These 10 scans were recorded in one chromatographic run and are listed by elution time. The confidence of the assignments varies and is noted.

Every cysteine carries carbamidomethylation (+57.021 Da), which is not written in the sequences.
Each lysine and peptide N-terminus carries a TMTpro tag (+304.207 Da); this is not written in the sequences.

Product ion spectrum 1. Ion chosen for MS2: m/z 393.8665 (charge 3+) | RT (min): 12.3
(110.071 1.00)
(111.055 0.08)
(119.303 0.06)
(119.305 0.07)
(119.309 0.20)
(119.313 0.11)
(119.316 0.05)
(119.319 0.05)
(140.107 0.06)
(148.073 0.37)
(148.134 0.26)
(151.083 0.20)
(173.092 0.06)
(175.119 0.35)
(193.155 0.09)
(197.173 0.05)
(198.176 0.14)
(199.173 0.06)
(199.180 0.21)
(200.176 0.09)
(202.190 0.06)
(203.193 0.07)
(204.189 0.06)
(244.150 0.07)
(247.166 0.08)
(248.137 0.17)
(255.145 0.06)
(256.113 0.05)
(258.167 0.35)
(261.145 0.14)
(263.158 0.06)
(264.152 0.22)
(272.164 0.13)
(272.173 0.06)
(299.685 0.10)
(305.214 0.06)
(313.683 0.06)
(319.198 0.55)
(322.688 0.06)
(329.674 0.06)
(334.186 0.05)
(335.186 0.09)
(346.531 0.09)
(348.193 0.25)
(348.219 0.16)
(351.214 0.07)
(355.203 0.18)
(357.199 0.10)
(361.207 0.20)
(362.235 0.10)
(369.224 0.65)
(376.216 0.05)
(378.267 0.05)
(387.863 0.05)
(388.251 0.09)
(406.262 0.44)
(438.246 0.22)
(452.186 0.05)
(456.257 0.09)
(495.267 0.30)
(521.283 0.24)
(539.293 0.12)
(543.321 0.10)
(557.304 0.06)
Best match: THTS[+79.9663]PPR [80%]; alternatively THT[+79.9663]SPPR [15%]
The doubt is over which residue is modified.
Observed mass: 1178.578 Da
Assigned peaks (top candidate): immonium H 110.071, y(1) 175.119, y(2)-NH3 255.145, b(2)-H2O(2+) 263.158, b(2)(2+) 272.164, y(2) 272.173, whole tag 305.214, b(3)-H2O(2+) 313.683, b(3)(2+) 322.688, y(3)-H2O 351.214, b(4)-H3PO4(2+) 357.199, prec-H3PO4(3+) 361.207, y(3) 369.224, a(1) 378.267, prec-H2O(3+) 387.863, b(1) 406.262, y(4)-H3PO4 438.246, y(5)-H3PO4 539.293, b(2) 543.321

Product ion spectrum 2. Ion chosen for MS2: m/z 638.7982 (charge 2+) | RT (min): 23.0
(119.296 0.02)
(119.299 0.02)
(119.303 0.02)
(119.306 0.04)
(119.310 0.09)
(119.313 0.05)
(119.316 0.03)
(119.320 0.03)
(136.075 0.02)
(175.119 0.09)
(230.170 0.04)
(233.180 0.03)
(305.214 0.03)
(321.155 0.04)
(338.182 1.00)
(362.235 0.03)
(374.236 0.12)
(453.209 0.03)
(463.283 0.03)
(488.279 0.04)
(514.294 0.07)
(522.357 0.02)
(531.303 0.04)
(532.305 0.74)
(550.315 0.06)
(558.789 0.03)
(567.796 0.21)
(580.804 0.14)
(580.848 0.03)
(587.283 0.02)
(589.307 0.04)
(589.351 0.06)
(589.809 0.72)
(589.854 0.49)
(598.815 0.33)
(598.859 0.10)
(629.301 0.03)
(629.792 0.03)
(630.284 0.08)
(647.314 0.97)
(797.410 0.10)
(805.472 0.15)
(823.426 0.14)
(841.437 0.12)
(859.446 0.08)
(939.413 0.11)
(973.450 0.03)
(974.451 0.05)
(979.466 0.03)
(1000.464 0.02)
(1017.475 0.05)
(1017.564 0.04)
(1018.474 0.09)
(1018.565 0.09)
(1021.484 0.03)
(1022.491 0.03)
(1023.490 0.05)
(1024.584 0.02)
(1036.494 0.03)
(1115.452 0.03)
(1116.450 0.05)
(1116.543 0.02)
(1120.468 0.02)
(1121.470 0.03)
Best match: GTS[+79.9663]PPDYR [99%]
PTMs: phosphorylation on S3
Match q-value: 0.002
Observed mass: 1275.582 Da
Assigned peaks: immonium Y 136.075, y(1) 175.119, whole tag 305.214, y(2)-NH3 321.155, y(2) 338.182, b(1) 362.235, y(3) 453.209, b(2) 463.283, b(3)-H3PO4 532.305, prec-H3PO4(2+) 589.809, y(5)-H2O 629.301, prec-H2O(2+) 629.792, b(3) 630.284, y(5) 647.314, b(6)-H3PO4 841.437, b(6) 939.413

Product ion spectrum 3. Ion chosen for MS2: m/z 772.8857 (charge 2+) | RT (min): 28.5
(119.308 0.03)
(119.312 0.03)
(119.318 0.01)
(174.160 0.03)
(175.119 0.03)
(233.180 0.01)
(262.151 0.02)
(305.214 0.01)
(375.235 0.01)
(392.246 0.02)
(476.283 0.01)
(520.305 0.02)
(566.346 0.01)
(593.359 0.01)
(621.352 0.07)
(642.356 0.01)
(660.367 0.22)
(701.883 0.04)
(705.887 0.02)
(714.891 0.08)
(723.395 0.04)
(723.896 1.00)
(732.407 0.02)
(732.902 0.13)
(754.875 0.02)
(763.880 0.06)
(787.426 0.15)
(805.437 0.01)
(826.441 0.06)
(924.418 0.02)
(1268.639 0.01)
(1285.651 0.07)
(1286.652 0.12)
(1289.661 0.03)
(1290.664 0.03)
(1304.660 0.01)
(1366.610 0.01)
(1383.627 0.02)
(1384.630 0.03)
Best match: SQTPS[+79.9663]PSTLSR [90%]; alternatively SQTPSPS[+79.9663]TLSR [10%]
The doubt is over which residue is modified.
PTMs: phosphorylation on S5
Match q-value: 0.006
Observed mass: 1543.757 Da
Assigned peaks (top candidate): y(1) 175.119, y(2) 262.151, whole tag 305.214, y(3) 375.235, b(1) 392.246, y(4) 476.283, b(2) 520.305, a(3) 593.359, b(3) 621.352, y(6)-H2O 642.356, y(6) 660.367, prec-H3PO4(2+) 723.896, prec-H2O(2+) 763.880, b(5)-H3PO4 787.426, y(8)-H3PO4 826.441, y(8) 924.418

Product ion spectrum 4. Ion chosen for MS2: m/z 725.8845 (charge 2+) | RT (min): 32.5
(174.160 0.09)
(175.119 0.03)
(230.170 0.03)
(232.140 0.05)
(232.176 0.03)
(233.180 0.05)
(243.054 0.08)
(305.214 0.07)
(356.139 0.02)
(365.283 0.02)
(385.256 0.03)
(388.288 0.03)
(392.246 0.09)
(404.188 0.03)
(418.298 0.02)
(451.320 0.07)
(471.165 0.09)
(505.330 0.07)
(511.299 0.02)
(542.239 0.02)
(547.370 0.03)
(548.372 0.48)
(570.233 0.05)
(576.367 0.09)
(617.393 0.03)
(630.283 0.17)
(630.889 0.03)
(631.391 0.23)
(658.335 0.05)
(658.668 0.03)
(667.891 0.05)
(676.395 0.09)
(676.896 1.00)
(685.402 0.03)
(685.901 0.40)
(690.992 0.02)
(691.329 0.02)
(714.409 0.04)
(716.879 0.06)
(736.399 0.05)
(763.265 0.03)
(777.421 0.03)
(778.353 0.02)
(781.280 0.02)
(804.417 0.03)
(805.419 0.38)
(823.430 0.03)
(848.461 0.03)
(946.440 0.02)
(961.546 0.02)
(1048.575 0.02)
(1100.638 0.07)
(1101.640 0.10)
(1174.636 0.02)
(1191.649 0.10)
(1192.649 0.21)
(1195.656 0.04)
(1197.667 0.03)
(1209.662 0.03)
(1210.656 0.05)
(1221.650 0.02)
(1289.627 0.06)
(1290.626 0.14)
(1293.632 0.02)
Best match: SIACS[+79.9663]PK [99%]
PTMs: phosphorylation on S5
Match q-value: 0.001
Observed mass: 1449.754 Da
Assigned peaks: whole tag 305.214, b(1) 392.246, y(1) 451.320, b(2) 505.330, y(2) 548.372, b(3) 576.367, y(3)-H3PO4 617.393, prec-H3PO4(2+) 676.896, prec-H2O(2+) 716.879, b(4) 736.399, y(4)-H3PO4 777.421, b(5)-H3PO4 805.419, y(5)-H3PO4 848.461, y(5) 946.440, y(6)-H3PO4 961.546

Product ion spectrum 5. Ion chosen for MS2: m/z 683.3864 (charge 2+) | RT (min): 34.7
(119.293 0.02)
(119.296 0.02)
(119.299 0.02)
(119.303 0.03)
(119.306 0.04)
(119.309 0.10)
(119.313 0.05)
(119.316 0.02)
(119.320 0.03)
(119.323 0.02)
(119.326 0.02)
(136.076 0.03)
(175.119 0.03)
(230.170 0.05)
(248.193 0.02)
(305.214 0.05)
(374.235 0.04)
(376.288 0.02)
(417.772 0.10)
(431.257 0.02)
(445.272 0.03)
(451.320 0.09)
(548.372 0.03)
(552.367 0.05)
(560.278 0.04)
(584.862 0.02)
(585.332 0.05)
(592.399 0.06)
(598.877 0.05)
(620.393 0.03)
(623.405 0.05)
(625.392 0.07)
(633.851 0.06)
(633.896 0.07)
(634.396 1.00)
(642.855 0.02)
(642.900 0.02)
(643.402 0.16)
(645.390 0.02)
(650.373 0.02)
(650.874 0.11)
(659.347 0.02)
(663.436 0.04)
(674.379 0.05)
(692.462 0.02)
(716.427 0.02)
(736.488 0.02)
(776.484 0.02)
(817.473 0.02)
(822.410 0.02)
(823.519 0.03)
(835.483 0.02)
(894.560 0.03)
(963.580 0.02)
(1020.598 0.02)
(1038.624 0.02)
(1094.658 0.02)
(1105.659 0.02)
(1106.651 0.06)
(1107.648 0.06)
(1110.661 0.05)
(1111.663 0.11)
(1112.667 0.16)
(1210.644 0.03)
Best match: S[+79.9663]ASLATK [98%]
PTMs: phosphorylation on S1
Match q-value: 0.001
Observed mass: 1364.758 Da
Assigned peaks: whole tag 305.214, b(2)-H3PO4 445.272, y(1) 451.320, y(2) 552.367, y(3) 623.405, prec-H3PO4(2+) 634.396, b(4)-H3PO4 645.390, prec-H2O(2+) 674.379, b(5)-H3PO4 716.427, y(4) 736.488, b(6)-H3PO4 817.473, y(5) 823.519, y(6) 894.560

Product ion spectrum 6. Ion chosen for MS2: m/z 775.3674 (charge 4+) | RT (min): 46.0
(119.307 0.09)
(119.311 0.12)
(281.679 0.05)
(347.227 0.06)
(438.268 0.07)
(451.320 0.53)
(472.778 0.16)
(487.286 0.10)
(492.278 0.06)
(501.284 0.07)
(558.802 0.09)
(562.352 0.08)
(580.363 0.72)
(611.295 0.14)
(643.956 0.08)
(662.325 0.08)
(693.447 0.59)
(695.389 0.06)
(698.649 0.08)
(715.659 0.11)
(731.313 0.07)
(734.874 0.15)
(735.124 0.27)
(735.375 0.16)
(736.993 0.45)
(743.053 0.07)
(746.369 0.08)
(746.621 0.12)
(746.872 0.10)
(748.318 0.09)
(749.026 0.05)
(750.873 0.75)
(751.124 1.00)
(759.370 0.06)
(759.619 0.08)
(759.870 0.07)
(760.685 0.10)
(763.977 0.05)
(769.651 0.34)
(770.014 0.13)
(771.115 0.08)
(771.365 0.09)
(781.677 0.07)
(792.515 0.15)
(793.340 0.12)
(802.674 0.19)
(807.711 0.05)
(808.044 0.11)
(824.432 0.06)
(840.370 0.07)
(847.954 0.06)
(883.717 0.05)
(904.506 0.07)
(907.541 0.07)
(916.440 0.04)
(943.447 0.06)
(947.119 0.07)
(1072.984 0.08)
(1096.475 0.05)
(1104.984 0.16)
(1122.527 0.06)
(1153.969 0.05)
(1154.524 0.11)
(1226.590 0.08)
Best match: RESVVS[+79.9663]GDDRAEEDM[+15.9949]DDVLEK [95%]
PTMs: phosphorylation on S6 and oxidation on M15
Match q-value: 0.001
Observed mass: 3097.440 Da
Assigned peaks: y(2)-H2O(2+) 281.679, y(3)(2+) 347.227, b(5)(2+) 438.268, y(1) 451.320, b(6)-H3PO4(2+) 472.778, b(7)-H3PO4(2+) 501.284, b(8)-H3PO4(2+) 558.802, y(2)-H2O 562.352, y(2) 580.363, b(14)(3+) 643.956, y(3) 693.447, b(16)(3+) 731.313, prec-H3PO4(4+) 750.873, prec-H3PO4(4+) isotope 751.124, prec-CH4SO(4+) 759.370, prec-CH4SO(4+) isotope 759.619, prec-CH4SO(4+) 2nd isotope 759.870, b(17)(3+) 769.651, prec-NH3(4+) 771.115, prec-NH3(4+) isotope 771.365, y(4) 792.515, b(18)(3+) 802.674, b(19)(3+) 840.370, y(5) 907.541, b(14)-H3PO4(2+) 916.440, b(17)-H3PO4(2+) 1104.984, b(17)(2+) 1153.969, b(18)-H3PO4(2+) 1154.524

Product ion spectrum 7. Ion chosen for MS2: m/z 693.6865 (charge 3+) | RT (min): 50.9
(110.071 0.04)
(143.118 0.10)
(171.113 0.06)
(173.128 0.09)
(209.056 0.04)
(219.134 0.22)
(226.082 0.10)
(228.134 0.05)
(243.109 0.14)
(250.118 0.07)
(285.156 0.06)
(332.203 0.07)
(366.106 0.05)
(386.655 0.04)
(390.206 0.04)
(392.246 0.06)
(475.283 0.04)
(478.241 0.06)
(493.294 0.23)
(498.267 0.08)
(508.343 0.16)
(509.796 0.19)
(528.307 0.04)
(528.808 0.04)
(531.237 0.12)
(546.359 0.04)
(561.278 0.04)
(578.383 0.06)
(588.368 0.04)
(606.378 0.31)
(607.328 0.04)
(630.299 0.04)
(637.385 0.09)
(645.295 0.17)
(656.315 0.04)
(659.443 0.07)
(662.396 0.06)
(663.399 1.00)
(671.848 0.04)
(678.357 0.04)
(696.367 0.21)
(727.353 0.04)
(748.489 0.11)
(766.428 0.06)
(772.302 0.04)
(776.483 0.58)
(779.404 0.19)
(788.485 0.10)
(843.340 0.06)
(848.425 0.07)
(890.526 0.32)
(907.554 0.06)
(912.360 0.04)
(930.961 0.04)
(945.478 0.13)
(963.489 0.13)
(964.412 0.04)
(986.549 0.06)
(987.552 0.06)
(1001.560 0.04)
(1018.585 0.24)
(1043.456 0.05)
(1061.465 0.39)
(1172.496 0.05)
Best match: STIGLNQPST[+79.9663]PTHAASI [95%]
PTMs: phosphorylation on T10
Observed mass: 2078.038 Da
Specificity: one end was not made by the enzyme
Assigned peaks: immonium H 110.071, int. IG-CO 143.118, int. IG 171.113, y(2) 219.134, int. LN 228.134, int. NQ 243.109, int. GLN 285.156, int. PST[+79.9663] 366.106, y(8)-H3PO4(2+) 390.206, b(1) 392.246, b(2)-H2O 475.283, int. PTHAA 478.241, b(2) 493.294, y(5) 498.267, y(10)(2+) 531.237, a(3) 578.383, b(3)-H2O 588.368, b(3) 606.378, b(4) 663.399, y(7)-H2O 678.357, y(7) 696.367, a(5) 748.489, b(5) 776.483, y(8)-H3PO4 779.404, b(6) 890.526, b(15)(2+) 930.961, y(10)-H3PO4 963.489, y(9) 964.412, b(7)-NH3 1001.560, b(7) 1018.585, y(10)-H2O 1043.456, y(10) 1061.465, y(11)-NH3 1172.496

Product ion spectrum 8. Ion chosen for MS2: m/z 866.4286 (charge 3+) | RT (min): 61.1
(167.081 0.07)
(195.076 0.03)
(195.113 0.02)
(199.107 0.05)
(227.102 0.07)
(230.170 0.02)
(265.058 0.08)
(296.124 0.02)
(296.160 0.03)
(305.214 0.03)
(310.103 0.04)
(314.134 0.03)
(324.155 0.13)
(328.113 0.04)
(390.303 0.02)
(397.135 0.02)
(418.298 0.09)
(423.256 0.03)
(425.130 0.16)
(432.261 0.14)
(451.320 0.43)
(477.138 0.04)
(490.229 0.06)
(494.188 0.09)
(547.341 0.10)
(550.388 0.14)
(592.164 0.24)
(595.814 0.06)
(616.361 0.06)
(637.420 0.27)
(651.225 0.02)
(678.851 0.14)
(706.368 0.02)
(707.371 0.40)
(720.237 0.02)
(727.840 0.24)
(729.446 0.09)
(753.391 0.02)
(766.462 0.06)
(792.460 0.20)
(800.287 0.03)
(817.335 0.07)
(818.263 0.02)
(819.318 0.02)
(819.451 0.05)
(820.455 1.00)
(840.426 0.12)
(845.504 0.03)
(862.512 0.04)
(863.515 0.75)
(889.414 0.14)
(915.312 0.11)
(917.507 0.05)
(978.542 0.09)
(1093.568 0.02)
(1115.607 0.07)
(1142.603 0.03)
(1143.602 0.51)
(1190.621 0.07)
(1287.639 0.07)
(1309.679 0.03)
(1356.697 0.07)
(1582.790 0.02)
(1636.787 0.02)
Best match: LECLPPEPS[+79.9663]PDDPESVK [99%]
PTMs: phosphorylation on S9
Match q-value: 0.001
Observed mass: 2596.264 Da
Assigned peaks: int. PP 195.113, int. PE-CO 199.107, int. PE 227.102, int. PS[+79.9663] 265.058, int. PES-H2O 296.124, whole tag 305.214, int. PES 314.134, int. PPE 324.155, int. PDD 328.113, a(1) 390.303, b(1) 418.298, y(5)-H2O(2+) 423.256, y(5)(2+) 432.261, y(1) 451.320, int. PS[+79.9663]PD 477.138, b(2) 547.341, y(2) 550.388, int. PS[+79.9663]PDD 592.164, y(8)(2+) 595.814, y(3) 637.420, y(10)-H3PO4(2+) 678.851, b(3) 707.371, y(10)(2+) 727.840, y(4) 766.462, a(4) 792.460, b(4) 820.455, y(13)-H3PO4(2+) 840.426, y(5)-H2O 845.504, y(5) 863.515, y(13)(2+) 889.414, b(5) 917.507, y(6) 978.542, y(7) 1093.568, a(7) 1115.607, b(7) 1143.602, y(8) 1190.621, b(9)-H3PO4 1309.679, y(10)-H3PO4 1356.697, y(12)-H3PO4 1582.790, b(12)-H3PO4 1636.787

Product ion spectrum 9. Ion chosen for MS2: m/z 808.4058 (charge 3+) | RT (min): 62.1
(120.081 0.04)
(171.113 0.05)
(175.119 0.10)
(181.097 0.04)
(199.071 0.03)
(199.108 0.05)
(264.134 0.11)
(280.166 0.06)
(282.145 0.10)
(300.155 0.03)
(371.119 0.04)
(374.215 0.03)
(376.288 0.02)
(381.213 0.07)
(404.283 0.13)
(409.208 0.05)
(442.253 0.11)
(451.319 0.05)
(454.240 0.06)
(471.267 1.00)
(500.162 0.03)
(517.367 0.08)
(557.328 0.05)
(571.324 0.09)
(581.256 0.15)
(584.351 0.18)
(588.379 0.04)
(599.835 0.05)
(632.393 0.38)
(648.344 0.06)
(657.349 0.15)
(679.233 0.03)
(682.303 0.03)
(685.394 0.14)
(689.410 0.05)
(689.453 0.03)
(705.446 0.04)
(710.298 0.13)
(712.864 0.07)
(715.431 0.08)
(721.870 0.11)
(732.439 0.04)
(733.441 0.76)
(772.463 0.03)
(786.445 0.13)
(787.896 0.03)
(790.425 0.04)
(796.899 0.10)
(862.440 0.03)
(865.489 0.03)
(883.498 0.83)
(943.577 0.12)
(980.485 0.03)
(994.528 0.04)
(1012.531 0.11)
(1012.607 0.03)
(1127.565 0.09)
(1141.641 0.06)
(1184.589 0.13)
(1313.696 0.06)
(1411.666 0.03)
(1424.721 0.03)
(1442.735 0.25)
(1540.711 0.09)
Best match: VLDTPLS[+79.9663]EGDEPTTLPAQR [98%]
PTMs: phosphorylation on S7
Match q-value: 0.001
Observed mass: 2422.196 Da
Assigned peaks: int. TP-CO 171.113, y(1) 175.119, int. TP-H2O 181.097, int. TP 199.108, int. PTT-H2O 282.145, int. PTT 300.155, y(3) 374.215, a(1) 376.288, b(1) 404.283, y(8)(2+) 442.253, y(4)-NH3 454.240, y(4) 471.267, b(2) 517.367, y(5) 584.351, b(3) 632.393, int. PLS[+79.9663]EGD 679.233, y(6) 685.394, a(4) 705.446, b(4)-H2O 715.431, b(4) 733.441, y(7) 786.445, y(15)-H3PO4(2+) 796.899, y(8)-H2O 865.489, y(8) 883.498, b(6) 943.577, y(9)-H2O 994.528, b(7)-H3PO4 1012.607, y(10) 1127.565, b(8)-H3PO4 1141.641, y(11) 1184.589, b(10)-H3PO4 1313.696, b(10) 1411.666, b(11)-H3PO4 1442.735, b(11) 1540.711

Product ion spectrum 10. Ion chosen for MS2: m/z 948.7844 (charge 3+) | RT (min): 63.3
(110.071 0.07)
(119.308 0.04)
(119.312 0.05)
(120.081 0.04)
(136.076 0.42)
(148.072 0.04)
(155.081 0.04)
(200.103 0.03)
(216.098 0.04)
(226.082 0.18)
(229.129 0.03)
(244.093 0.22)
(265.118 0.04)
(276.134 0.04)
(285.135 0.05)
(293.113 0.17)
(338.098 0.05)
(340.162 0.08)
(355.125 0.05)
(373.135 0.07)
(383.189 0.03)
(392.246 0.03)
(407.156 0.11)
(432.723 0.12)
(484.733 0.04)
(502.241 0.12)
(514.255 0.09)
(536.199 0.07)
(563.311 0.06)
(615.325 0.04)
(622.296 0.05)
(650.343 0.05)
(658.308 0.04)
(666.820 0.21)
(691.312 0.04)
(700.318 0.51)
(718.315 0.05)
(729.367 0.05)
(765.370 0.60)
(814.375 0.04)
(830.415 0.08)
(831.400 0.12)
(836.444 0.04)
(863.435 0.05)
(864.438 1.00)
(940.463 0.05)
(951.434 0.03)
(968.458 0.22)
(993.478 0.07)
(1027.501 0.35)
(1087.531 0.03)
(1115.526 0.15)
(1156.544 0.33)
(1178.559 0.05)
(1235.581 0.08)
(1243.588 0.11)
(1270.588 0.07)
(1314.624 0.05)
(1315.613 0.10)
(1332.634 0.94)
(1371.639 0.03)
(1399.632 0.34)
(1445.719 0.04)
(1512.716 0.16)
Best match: SGNSDVYENEIPGGQYTNLHFQA [99%]
PTMs: only the fixed ones
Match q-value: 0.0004
Observed mass: 2843.331 Da
Specificity: one end was not made by the enzyme
Assigned peaks: immonium H 110.071, immonium F 120.081, immonium Y 136.076, int. PG 155.081, y(2)-H2O 200.103, int. TN 216.098, int. EN-H2O 226.082, int. EN 244.093, int. YT 265.118, int. FQ 276.134, int. HF 285.135, int. YE 293.113, int. PGGQ 340.162, int. ENE-H2O 355.125, int. ENE 373.135, b(1) 392.246, int. YEN 407.156, y(4) 502.241, int. YENE 536.199, b(3) 563.311, y(5) 615.325, b(4) 650.343, y(12)-NH3(2+) 658.308, y(12)(2+) 666.820, y(6) 729.367, b(5) 765.370, y(7) 830.415, a(6) 836.444, b(6) 864.438, y(8) 993.478, b(7) 1027.501, b(8) 1156.544, y(10) 1178.559, y(11) 1235.581, b(9) 1270.588, y(12)-H2O 1314.624, y(12)-NH3 1315.613, y(12) 1332.634, a(10) 1371.639, b(10) 1399.632, y(13) 1445.719, b(11) 1512.716

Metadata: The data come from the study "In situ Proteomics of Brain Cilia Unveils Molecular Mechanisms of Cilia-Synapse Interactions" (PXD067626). Sample from Mus musculus. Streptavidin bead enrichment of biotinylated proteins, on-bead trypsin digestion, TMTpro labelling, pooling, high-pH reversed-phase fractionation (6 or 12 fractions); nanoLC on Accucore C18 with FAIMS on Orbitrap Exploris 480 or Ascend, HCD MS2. Sample conditions: extract: streptavidin-enriched biotinylated proteins. The proteins were cleaved with trypsin. Method used for fragmentation: HCD.